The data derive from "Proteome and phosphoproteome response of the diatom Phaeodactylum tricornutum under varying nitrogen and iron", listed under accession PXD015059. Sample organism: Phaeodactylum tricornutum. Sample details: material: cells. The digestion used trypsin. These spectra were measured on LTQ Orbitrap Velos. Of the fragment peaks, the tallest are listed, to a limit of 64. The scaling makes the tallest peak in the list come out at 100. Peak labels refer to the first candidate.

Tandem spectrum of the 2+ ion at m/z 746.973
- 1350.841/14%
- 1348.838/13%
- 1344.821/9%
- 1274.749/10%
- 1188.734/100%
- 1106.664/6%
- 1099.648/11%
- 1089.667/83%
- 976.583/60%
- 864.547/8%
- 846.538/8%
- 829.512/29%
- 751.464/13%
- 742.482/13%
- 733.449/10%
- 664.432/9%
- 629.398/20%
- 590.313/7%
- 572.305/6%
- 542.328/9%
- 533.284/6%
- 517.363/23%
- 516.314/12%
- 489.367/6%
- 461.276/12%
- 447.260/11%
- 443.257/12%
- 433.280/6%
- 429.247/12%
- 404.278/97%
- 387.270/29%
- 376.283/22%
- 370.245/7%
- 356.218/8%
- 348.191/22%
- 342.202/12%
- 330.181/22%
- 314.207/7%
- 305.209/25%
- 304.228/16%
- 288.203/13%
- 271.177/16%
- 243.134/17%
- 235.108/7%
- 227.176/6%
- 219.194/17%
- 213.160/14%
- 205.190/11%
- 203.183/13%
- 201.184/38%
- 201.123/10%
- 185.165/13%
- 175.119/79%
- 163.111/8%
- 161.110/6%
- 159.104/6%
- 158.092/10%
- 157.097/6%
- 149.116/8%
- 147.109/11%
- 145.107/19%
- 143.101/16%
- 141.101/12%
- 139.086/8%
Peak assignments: y1 at 175.119, y2 at 288.203, y3 at 387.270, y4 at 516.314, y5 at 629.398, y6 at 742.482, y7 at 829.512, y8 at 976.583, y9 at 1089.667, b1 at 404.278, b2 at 517.363, b3 at 664.432, b4 at 751.464, b5 at 864.547, b7 at 1106.664, y1-NH3 at 158.092, y2-NH3 at 271.177, y3-NH3 at 370.245, b4-H2O at 733.449, b5-H2O at 846.538, a1 at 376.283, a2 at 489.367, int VI-CO at 185.165, int SI at 201.123, int VI at 213.160, int IL at 227.176, int FS at 235.108, int LE at 243.134, int SIL at 314.207, int IFS-H2O at 330.181, int LEV at 342.202, int IFS at 348.191, int ILE at 356.218, int IFSI at 461.276
Putative IDs:
  [iTRAQ8plex]-VIFSILEVIR (confident)
Elemental formula: C64[13C]7H121N16[15N]O17; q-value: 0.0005; Observed mass: 1491.931 Da